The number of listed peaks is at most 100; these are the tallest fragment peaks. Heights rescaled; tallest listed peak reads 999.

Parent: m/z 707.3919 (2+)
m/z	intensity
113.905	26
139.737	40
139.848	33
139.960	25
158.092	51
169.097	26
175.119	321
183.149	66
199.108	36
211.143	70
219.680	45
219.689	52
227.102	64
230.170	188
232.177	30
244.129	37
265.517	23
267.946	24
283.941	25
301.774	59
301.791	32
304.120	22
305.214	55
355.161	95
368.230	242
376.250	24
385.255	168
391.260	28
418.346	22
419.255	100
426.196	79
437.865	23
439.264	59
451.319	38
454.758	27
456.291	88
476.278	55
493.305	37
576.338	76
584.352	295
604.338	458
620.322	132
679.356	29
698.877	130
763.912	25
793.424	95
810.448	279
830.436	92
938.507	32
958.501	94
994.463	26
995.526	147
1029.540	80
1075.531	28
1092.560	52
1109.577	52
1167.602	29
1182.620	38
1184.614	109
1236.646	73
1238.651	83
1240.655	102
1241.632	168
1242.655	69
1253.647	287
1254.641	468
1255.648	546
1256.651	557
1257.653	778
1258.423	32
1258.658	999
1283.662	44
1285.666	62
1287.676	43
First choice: [TMTpro]-NGQPEQAPLR (0.99)
Modified residues: a TMTpro tag on the N-terminus; Formula: C54[13C]7H101N17[15N]2O19; Monoisotopic mass: 1412.7697 Da; Error: -0.3 ppm; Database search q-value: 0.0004; Order taken from the database: P4-E5, P8-L9
Interpreted peaks:
175.119,y1 +R
385.255,y3 +PL
456.291,y4 +A
584.352,y5 +Q
810.448,y7 +PE
938.507,y8 +Q
995.526,y9 +G
419.255,b1 +[TMTpro]-N
476.278,b2 +G
604.338,b3 +Q
830.436,b5 +PE
958.501,b6 +Q
1029.540,b7 +A
158.092,y1-NH3
368.230,y3-NH3
439.264,y4-NH3
793.424,y7-NH3
391.260,a1
576.338,a3
698.877,precursor-NH3^2
355.161,int. QPE
426.196,int. PEQA
305.214,whole tag

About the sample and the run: Biological source: Arabidopsis thaliana. Recorded for this sample: material: seedlings; medium: MS solid medium. Protease for the digest: trypsin. Precursors were fragmented using HCD; instrument: Q Exactive HF.